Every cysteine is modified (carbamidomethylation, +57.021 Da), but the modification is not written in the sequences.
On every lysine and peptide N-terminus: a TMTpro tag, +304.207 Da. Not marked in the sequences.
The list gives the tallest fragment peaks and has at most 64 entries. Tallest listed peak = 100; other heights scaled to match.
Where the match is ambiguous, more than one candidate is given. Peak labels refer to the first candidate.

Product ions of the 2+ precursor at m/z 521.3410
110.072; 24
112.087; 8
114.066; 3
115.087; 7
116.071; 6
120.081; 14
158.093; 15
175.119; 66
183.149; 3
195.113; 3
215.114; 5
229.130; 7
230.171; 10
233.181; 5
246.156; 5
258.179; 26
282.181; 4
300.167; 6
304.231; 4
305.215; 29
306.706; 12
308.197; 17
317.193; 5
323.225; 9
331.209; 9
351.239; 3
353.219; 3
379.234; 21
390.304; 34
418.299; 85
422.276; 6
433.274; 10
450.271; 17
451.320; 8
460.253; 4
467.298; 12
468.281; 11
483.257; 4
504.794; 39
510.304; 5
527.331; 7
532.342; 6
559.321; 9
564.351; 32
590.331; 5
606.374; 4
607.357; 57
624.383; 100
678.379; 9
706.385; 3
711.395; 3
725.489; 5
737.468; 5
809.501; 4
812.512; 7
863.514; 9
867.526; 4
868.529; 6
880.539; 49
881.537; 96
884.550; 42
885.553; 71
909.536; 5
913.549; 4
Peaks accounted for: 175.119 (y1) | 246.156 (y2) | 317.193 (y3) | 527.331 (y5) | 624.383 (y6) | 418.299 (b1) | 725.489 (b4) | 158.093 (y1-NH3) | 229.130 (y2-NH3) | 300.167 (y3-NH3) | 510.304 (y5-NH3) | 607.357 (y6-NH3) | 390.304 (a1) | 282.181 (int. PIA) | 308.197 (int. PPI) | 353.219 (int. PIAA) | 379.234 (int. PPIA) | 450.271 (int. PPIAA) | 112.087 (imm R-NH3) | 305.215 (tag ion)
Top hit: IPPIAAR - high, 85%
Modified residues: only the fixed ones | Chemical formula: C42[13C]7H85N11[15N]2O11 | Calculated mass: 1040.6667 Da | Precursor mass error: +0.7 ppm | Backbone bonds with an ion: 5 of 6 | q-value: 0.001 | From protein: Chromodomain-helicase-DNA-binding protein 3 (CHD3, Q12873) | Location: 1889-1895 | Measured neutral mass: 1040.667 Da | Order taken from the database: P3-I4

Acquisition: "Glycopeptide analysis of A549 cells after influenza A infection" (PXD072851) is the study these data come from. The sample: organism: Homo sapiens; influenza A virus; strain: A549; material: cells; fraction: F14. Peptides were produced with trypsin as the protease. How were the ions fragmented? By HCD.